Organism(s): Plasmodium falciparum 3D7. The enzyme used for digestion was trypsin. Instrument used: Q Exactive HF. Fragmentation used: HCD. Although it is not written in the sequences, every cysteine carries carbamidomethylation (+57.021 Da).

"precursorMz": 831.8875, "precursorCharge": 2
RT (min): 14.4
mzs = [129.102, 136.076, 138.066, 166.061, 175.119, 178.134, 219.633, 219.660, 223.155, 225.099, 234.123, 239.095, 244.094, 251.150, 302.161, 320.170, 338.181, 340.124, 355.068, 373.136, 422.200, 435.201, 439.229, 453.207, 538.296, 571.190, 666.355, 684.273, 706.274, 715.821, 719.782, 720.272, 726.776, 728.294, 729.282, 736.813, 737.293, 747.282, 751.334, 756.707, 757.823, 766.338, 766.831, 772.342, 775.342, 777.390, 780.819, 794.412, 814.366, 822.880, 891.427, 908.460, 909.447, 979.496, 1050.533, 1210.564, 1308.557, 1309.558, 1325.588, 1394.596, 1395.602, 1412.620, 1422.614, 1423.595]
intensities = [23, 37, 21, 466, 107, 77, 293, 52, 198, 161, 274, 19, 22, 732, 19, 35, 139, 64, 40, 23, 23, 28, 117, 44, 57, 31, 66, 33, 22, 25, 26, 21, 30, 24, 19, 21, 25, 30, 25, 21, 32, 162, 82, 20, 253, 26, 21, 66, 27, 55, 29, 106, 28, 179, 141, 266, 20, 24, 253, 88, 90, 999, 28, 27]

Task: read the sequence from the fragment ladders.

For the precursor at m/z 831.8875 in charge state 2+, the neutral mass is 1661.760 Da.

y ladder as read from the C-terminus, with water plus a proton (19.018) as the base:
y1 175.119: +156.101 = R
y3 439.229: +264.110 = a mass that would fit T + Y
y4 538.296: +99.067 = V
y5 666.355: +128.059 = Q
y6 794.412: +128.057 = Q
y7 908.460: +114.048 = N
y8 979.496: +71.036 = A
y9 1050.533: +71.037 = A
y10 1210.564: +160.031 = C(+57.02)
y12 1412.620: +202.056 = a mass that would fit D + S
End of the y ladder to MH+: 250.15 = a mass that would fit H + L/I

From a start of one proton (1.007), the b ions read from the N-terminal end:
b2 251.150: +250.143 = a mass that would fit H + L/I
b3 338.181: +87.031 = S
b4 453.207: +115.026 = D
b6 684.273: +231.066 = a mass that would fit A + C(+57.02)
b ion 1325.588: +641.315 = residues not identified by this step
MH+ less water exceeds the last b ion by 319.17, corresponding to a mass that would fit R + Y

Between the cleavages of b 1325.588 and y 439.229, by the precursor mass: 101.04 = T
Between the cleavages of b 1325.588 and y 175.119, by the precursor mass: 163.07 = Y

Partial sequence: (250.143 Da)SDCAANQQVTYR.

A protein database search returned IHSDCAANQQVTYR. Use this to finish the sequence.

250.143 Da is IH, whose residues add up to 250.143.
Its calculated mass is 1661.758 Da, and the precursor gives 1661.760.

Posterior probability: 0.99
Fragment ions: 136.076 -> imm. Y; 175.119 -> y1; 223.155 -> a2; 225.099 -> HS internal; 251.150 -> b2; 320.170 -> b3-H2O; 338.181 -> b3; 340.124 -> HSD internal; 422.200 -> y3-NH3; 435.201 -> b4-H2O; 439.229 -> y3; 453.207 -> b4; 538.296 -> y4; 666.355 -> y5; 684.273 -> b6; 737.293 -> b7-H2O; 766.338 -> y13-H2O++; 766.831 -> y13-NH3++; 775.342 -> y13++; 777.390 -> y6-NH3; 794.412 -> y6; 822.880 -> precursor-H2O++; 891.427 -> y7-NH3; 908.460 -> y7; 979.496 -> y8; 1050.533 -> y9; 1210.564 -> y10; 1308.557 -> b12-NH3; 1309.558 -> b12-NH3 isotope; 1325.588 -> b12; 1394.596 -> y12-H2O; 1395.602 -> y12-NH3; 1412.620 -> y12